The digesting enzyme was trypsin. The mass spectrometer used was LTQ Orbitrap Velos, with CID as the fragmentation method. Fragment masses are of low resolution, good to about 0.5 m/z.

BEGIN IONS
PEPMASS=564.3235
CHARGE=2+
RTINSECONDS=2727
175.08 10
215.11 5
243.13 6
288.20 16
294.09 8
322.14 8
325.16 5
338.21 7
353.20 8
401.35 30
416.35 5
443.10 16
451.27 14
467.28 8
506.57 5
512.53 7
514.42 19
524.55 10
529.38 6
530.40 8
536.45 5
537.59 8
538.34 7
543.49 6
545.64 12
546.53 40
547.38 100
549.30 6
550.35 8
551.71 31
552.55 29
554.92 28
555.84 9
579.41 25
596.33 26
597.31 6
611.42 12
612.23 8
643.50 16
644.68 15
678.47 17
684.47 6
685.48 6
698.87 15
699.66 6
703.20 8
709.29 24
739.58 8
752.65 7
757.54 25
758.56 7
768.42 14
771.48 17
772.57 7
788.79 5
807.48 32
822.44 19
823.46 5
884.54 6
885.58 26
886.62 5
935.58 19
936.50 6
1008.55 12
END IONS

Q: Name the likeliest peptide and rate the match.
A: ELGANEILIR (confidence 0.99)

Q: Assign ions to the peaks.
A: 175.08 (y1); 288.20 (y2); 401.35 (y3); 514.42 (y4); 643.50 (y5); 757.54 (y6); 885.58 (y8); 243.13 (b2); 739.58 (y6-H2O); 353.20 (b4-H2O); 467.28 (b5-H2O); 596.33 (b6-H2O); 822.44 (b8-H2O); 935.58 (b9-H2O); 215.11 (a2); 758.56 (y6 isotope); 886.62 (y8 isotope)